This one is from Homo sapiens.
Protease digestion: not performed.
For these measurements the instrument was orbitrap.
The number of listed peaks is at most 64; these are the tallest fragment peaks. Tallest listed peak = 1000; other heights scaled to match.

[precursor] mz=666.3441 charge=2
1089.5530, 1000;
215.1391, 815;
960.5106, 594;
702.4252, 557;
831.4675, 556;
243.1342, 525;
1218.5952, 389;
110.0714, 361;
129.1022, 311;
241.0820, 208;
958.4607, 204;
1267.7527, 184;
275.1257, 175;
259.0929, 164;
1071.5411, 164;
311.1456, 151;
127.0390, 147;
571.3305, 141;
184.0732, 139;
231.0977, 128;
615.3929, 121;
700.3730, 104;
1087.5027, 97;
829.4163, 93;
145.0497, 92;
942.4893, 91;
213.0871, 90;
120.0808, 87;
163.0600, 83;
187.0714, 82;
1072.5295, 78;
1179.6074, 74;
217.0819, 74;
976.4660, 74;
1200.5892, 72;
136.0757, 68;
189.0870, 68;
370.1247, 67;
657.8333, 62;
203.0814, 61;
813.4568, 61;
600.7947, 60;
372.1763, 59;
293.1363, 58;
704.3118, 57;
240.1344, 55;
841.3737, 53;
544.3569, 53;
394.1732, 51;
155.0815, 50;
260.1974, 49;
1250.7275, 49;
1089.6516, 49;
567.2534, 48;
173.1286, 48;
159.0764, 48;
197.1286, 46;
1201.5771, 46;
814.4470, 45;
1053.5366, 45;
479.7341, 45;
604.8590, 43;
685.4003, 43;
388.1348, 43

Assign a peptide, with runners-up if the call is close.
  LEEEESARQKL (99%)

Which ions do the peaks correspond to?
internal SA at 159.0764; internal ES-28 at 189.0870; a(2) at 215.1391; internal ES at 217.0819; internal EE-28 at 231.0977; internal EE-18 at 241.0820; b(2) at 243.1342; internal EE at 259.0929; y(2) at 260.1974; internal EEE-18 at 370.1247; b(3) at 372.1763; internal EEE at 388.1348; y(4) at 544.3569; b(10)^2 at 600.7947; y(5) at 615.3929; prec-17^2 at 657.8333; y(6)-17 at 685.4003; y(6) at 702.4252; y(7)-18 at 813.4568; y(7)-17 at 814.4470; y(7) at 831.4675; y(8) at 960.5106; y(9)-18 at 1071.5411; y(9)-17 at 1072.5295; y(9) at 1089.5530; b(10) at 1200.5892; y(10)-17 at 1201.5771; y(10) at 1218.5952

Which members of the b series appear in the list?
b2, b3 and b10.

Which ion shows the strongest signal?
m/z 1089.5530 represents y(9), namely the last 9 residues (EEESARQKL), charge 1+.